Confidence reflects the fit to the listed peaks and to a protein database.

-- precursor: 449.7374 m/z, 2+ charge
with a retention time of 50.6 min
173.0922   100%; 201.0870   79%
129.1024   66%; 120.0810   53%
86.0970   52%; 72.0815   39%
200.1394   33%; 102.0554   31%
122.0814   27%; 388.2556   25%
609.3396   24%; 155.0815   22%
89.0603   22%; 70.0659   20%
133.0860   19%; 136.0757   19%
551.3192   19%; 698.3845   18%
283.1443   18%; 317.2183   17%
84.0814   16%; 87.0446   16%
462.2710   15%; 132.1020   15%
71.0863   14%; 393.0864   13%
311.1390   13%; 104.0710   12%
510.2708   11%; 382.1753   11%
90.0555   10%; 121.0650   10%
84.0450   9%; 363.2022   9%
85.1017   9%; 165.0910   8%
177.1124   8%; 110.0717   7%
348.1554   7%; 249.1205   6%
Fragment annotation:
m/z 317.22: y_3
m/z 388.26: y_4
m/z 551.32: y_5
m/z 698.38: y_6
m/z 201.09: b_2
m/z 348.16: b_3
m/z 173.09: a_2
m/z 283.14: int FY-CO
m/z 311.14: int FY
m/z 382.18: int FYA
m/z 84.05: Imm-E-H2O
m/z 84.08: Imm-K-NH3
m/z 86.10: Imm-L/I
m/z 102.06: Imm-E
m/z 120.08: Imm-F
m/z 136.08: Imm-Y
Suggested sequence: AEFYALKG
Estimated probability: 55%
Close rivals: AEFYAKVA [20%]

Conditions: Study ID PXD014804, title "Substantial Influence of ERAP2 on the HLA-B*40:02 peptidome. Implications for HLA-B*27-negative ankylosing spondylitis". The sample was taken from Homo sapiens. HLA class I peptides immunopurified from 1x10^9 cells with W6/32 antibody, eluted with 1% TFA, 5 kDa filtered; Reprosil C18-Aqua capillary column, 180 min 7-40% acetonitrile gradient, Q Exactive Plus data-dependent MS/MS. Sample details: strain: HMy2.C1R transfected with HLA-B*40:02; material: B lymphoblastoid cells; extract: HLA class I-bound peptides (W6/32 immunoaffinity, acid elution). Was there a digestion step? No, the peptides were measured without protease treatment. The method of fragmentation was HCD.